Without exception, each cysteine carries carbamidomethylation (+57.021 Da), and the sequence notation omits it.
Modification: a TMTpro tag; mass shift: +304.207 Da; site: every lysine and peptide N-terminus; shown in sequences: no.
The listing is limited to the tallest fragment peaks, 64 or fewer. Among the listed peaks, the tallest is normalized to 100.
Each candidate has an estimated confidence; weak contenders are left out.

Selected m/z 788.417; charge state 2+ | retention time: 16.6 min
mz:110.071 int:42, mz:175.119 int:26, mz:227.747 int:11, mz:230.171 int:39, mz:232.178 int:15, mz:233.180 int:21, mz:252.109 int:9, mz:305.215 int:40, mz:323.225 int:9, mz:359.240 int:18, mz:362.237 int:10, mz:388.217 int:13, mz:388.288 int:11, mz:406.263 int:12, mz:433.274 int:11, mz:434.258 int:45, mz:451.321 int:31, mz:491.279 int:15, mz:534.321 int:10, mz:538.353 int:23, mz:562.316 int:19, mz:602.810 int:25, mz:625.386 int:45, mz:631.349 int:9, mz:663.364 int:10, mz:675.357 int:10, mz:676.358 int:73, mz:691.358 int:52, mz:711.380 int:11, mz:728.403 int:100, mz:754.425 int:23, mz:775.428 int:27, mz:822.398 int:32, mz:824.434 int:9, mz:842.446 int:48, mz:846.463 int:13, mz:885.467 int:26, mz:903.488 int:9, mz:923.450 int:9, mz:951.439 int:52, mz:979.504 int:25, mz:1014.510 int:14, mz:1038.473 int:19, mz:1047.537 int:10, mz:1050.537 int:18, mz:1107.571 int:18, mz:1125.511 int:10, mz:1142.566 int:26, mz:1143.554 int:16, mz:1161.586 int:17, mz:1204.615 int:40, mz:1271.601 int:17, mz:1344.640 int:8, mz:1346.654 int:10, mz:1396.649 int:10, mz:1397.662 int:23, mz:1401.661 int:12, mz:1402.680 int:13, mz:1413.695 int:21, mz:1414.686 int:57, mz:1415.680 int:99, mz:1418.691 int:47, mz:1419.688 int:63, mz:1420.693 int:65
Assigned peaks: 451.32 = y1 | 538.35 = y2 | 625.39 = y3 | 754.43 = y4 | 885.47 = y5 | 1014.51 = y6 | 1142.57 = y8 | 434.26 = b1 | 491.28 = b2 | 562.32 = b3 | 691.36 = b4 | 822.40 = b5 | 951.44 = b6 | 1038.47 = b7 | 1125.51 = b8 | 406.26 = a1 | 534.32 = a3 | 663.36 = a4 | 923.45 = a6 | 305.22 = cleaved tag
Leading candidate: EGAEMESSK - 99%
Protein: Nucleotide exchange factor SIL1 (SIL1, Q9H173)
Protein positions: 140-148
Species: Homo sapiens
Neutral mass: 1574.819 Da
Order not fixed by the main ion series: none

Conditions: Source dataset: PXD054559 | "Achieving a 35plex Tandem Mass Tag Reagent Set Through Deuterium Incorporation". The sample material stems from Homo sapiens. Experimental condition: material: cells. Digestion: trypsin. Spectra were acquired by HCD fragmentation.